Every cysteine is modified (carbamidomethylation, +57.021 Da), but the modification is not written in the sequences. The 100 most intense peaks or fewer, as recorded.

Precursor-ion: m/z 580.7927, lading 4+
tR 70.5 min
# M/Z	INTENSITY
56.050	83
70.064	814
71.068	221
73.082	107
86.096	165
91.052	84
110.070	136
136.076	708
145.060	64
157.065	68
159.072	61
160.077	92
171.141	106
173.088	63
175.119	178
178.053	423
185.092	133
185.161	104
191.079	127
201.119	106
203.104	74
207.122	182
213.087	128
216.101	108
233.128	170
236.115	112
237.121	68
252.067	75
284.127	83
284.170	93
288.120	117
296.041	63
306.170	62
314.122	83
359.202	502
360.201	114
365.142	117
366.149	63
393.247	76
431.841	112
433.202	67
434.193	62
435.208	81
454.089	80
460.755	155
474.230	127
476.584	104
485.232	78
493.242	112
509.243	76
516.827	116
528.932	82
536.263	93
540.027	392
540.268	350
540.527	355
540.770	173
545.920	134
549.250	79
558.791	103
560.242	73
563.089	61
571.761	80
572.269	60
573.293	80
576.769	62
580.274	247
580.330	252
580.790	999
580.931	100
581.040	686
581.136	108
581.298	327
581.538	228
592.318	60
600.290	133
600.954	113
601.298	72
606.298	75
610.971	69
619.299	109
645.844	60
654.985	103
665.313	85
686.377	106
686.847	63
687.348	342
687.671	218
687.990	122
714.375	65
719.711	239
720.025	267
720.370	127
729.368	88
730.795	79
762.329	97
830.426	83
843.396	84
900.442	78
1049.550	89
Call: YPDATLMTHEIGAPHLVDPSR
Confidence: confident, 99%
Competing matches: none
Chemical formula: C102H158N28O32S
Calculated mass: 2319.1318 Da
Error: +4.3 ppm
Explained intensity: 41%
Protein: Hydrolase ( hydroxyacylglutathione hydrolase) (gloB, I3R643)
Protein positions: 88-108
Protein's organism: Haloferax mediterranei
Observed mass: 2319.142 Da
Labelled peaks: 580.790 (prec 4+); 70.064 (P immonium); 136.076 (Y immonium); 581.040 (prec 4+ isotope); 359.202 (y3); 540.027 (y20 4+); 687.348 (y19 3+); 719.711 (y20 3+); 175.119 (y1); 233.128 (a2); 86.096 (L/I immonium); 460.755 (y8 2+); 110.070 (H immonium); 474.230 (y4); 288.120 (int(DAT)); 686.377 (y6); 476.584 (y13 3+); 665.313 (b12 2+); 830.426 (y15 2+); 573.293 (y5); 714.375 (y13 2+); 645.844 (y12 2+)

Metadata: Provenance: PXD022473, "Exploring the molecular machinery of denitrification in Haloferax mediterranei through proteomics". In terms of species, the sample is from Haloferax mediterranei ATCC 33500. Experimental condition: strain: R-4 (ATCC 33500); material: membrane fraction (detergent micelles); genotype: wild type; treatment: anaerobic with 50 mM nitrate (denitrifying); time: 6 days anaerobic incubation; medium: 20% salt water with 0.5% yeast extract; extract: Triton X-100 solubilised membrane proteins; method: reversed-phase peptide LC, positive ESI QTOF, Auto MS/MS. The proteins had been digested by trypsin. The fragments were produced by CID.